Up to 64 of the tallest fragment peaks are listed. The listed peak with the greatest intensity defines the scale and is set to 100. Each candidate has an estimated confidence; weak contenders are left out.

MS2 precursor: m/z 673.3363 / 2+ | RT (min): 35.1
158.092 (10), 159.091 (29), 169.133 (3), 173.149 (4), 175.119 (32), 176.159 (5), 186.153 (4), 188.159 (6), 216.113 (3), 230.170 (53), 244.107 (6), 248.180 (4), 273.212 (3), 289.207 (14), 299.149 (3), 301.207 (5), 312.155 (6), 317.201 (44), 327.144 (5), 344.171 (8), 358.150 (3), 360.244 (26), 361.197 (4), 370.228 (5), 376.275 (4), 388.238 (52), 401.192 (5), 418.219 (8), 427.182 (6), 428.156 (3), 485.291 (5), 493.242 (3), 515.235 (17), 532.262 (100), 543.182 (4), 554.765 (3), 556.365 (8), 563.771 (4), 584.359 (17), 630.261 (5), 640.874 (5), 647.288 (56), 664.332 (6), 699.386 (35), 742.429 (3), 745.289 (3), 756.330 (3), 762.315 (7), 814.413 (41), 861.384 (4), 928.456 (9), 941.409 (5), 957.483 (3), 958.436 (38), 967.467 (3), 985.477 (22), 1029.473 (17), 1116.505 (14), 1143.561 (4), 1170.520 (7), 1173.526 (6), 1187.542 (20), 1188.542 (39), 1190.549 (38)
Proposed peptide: (tmt)-SAPVDDNGWR
Probability: 99%
Other candidates: none
Molecular formula: C55[13C]4H89N16[15N]O19
Theoretical neutral mass: 1344.6625 Da
Error: -3.3 ppm
Explained intensity: 78%
Bonds covered: 9 of 9
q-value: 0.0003
Species: Drosophila melanogaster
Measured neutral mass: 1344.658 Da
Stretches of unproven order: none
Ion assignments:
| m/z | ion |
|---|---|
| 175.119 | y1 |
| 361.197 | y2 |
| 418.219 | y3 |
| 532.262 | y4 |
| 647.288 | y5 |
| 762.315 | y6 |
| 861.384 | y7 |
| 958.436 | y8 |
| 1029.473 | y9 |
| 515.235 | y9²⁺ |
| 317.201 | b1 |
| 388.238 | b2 |
| 485.291 | b3 |
| 584.359 | b4 |
| 699.386 | b5 |
| 814.413 | b6 |
| 928.456 | b7 |
| 985.477 | b8 |
| 158.092 | y1-NH3 |
| 344.171 | y2-NH3 |
| 401.192 | y3-NH3 |
| 630.261 | y5-NH3 |
| 745.289 | y6-NH3 |
| 941.409 | y8-NH3 |
| 370.228 | b2-H2O |
| 967.467 | b8-H2O |
| 289.207 | a1 |
| 360.244 | a2 |
| 556.365 | a4 |
| 957.483 | a8 |
| 664.332 | p-H2O²⁺ |
| 216.113 | int(GW-CO) |
| 244.107 | int(GW) |
| 312.155 | int(PVD) |
| 358.150 | int(NGW) |
| 427.182 | int(PVDD) |
| 159.091 | imm. W |
| 230.170 | tag ion |

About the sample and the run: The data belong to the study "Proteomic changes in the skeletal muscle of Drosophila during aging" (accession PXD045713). In terms of species, the sample is from Drosophila melanogaster. enzyme=trypsin. Precursors were fragmented using HCD; instrument: Orbitrap Fusion.